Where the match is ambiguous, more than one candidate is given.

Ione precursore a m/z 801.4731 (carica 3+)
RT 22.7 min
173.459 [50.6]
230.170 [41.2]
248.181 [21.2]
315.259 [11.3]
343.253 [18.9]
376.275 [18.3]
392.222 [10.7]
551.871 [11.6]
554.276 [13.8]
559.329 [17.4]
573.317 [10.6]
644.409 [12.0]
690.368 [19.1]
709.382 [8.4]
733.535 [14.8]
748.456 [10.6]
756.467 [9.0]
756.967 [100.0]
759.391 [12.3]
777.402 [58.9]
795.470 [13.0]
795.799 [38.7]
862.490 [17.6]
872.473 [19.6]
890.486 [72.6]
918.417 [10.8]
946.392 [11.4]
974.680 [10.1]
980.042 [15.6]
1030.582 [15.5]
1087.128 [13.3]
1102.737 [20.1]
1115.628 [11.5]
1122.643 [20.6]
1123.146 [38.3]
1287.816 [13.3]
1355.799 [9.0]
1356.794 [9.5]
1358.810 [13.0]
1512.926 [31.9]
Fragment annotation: y(1)+ +K(+229.16) at 376.275; y(2)+ +K(+229.16) at 733.535; y(4)+ +QI at 974.680; y(6)+ +GA at 1102.737; y(6)++ at 551.871; y(8)+ +GQ at 1287.816; y(8)++ at 644.409; y(10)+ +PQ at 1512.926; y(10)++ at 756.967; y(15)++ at 1030.582; b(1)+ +(+229.16)-I at 343.253; b(3)+ +SE at 559.329; b(4)+ +M at 690.368; b(5)+ +S at 777.402; b(6)+ +I at 890.486; y(10)-NH3++ at 748.456; b(5)-H2O+ at 759.391; b(6)-H2O+ at 872.473; a(1)+ at 315.259; a(6)+ at 862.490; precursor-H2O+++ at 795.470; precursor-NH3+++ at 795.799; whole tag at 230.170
Best hit: (+229.16)-ISEMSIPQGQGAQIK(+229.16)K(+229.16)
Match confidence: high
Calculated mass: 2401.3972 Da
Precursor mass error: +0.1 ppm
Cleavages seen: 10 of 15
From protein: Testis-expressed basic protein 1 (TSBP1, Q5SRN2)
Residues: 310-325
Taxon: Homo sapiens
Observed mass: 2401.397 Da

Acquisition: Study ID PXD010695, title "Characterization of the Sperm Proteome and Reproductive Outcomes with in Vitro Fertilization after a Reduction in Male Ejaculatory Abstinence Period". The sample was prepared from Homo sapiens. Conditions of this sample: material: sperm from semen; clinical group: normal. The protein sample was treated with trypsin for digestion. Note that the data were acquired on Orbitrap Fusion with HCD fragmentation.